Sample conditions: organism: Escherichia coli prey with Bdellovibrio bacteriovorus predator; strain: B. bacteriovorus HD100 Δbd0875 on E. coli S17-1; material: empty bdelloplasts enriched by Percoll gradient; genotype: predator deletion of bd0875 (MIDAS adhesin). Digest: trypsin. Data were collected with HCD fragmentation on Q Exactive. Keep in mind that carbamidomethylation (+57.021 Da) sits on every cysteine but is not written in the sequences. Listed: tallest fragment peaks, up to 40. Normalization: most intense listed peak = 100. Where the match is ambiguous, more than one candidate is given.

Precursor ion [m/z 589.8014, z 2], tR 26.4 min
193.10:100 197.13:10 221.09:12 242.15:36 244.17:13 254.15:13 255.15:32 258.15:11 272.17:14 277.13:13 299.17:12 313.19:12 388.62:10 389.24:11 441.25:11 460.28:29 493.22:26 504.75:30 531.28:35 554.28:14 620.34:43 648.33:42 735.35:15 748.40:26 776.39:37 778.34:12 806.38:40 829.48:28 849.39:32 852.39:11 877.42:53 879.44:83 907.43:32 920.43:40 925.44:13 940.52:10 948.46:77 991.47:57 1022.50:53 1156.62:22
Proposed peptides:
* AVAAALEQMPR and a sodium ion in place of a proton (+21.982 Da), position not fixed by the fragments, probability 0.90
Observed mass: 1177.588 Da
Assignments:
242.15 b3
255.15 y2-17
272.17 y2
313.19 b4
504.75 y9^2+
531.28 y4
554.28 y10^2+
620.34 a7
648.33 b7
748.40 a8
776.39 b8
849.39 y7-17
879.44 a9
907.43 b9
920.43 y8-17
991.47 y9-17